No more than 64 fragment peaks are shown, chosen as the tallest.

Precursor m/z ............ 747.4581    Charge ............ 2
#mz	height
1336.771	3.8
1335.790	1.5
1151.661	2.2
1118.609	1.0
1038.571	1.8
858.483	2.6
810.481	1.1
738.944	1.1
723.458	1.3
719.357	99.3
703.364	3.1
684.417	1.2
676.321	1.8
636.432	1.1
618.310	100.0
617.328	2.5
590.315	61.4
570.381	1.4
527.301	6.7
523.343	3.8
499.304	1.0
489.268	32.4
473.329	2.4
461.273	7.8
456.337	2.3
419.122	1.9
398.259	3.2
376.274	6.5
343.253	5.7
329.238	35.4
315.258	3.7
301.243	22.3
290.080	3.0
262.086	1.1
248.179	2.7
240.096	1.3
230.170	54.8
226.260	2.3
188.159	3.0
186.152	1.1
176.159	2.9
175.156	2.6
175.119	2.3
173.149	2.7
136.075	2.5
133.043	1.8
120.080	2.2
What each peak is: y1 +K[+229.1629] (376.274), y2 +F (523.343), y3 +I (636.432), y4 +S (723.458), y5 +S (810.481), y7 +NN (1038.571), y8 +L (1151.661), b1 +[+229.1629]-I (343.253), b2 +L (456.337), b3 +N (570.381), b4 +N (684.417), b6 +SS (858.483), a1 (315.258), precursor-NH3++ (738.944), immonium F (120.080), intact tag (230.170)
Sequence: [+229.1629]-ILNNSSIFK[+229.1629] 90%
Modified residues: a TMT 6/10/11-plex tag on the N-terminus and a TMT 6/10/11-plex tag on K9; Elemental formula: C63[13C]8H118N14[15N]2O18; Theoretical neutral mass: 1492.9019 Da; Explained intensity: 18%; From protein: Shugoshin 2 (SGO2, Q562F6); Species: Homo sapiens; Measured neutral mass: 1492.902 Da; Order not fixed by the main ion series: none

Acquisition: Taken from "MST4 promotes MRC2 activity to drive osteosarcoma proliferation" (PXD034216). This sample is of Homo sapiens origin. Cell pellets lysed in SDT buffer, FASP trypsin digestion, TMT 6-plex labelling, high-pH reverse-phase fractionation, nanoLC C18 separation, Orbitrap data-dependent top10 HCD acquisition in positive mode. Enzyme used for proteolysis: trypsin. The fragmentation method was HCD, and the measurements were made on Orbitrap Fusion.